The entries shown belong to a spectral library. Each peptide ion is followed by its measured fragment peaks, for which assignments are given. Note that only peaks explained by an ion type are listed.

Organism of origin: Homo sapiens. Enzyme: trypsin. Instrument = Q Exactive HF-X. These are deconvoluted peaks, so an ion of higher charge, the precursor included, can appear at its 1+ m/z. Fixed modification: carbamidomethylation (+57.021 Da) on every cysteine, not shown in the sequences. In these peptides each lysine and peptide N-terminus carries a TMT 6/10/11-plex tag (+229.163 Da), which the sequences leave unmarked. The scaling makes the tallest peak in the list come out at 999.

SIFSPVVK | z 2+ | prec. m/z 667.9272
120.081 529 Imm-F
230.170 999 intact tag
289.207 65 a1
317.202 373 b1
376.276 633 y1
402.292 108 a2
430.287 185 b2
475.344 168 y2
577.355 178 b3
636.394 42 a4
664.388 183 b4
671.466 267 y4
758.497 97 y5
860.507 69 b6
905.564 75 y6
959.581 58 b7
1334.849 668 precursor
Conf.: 99%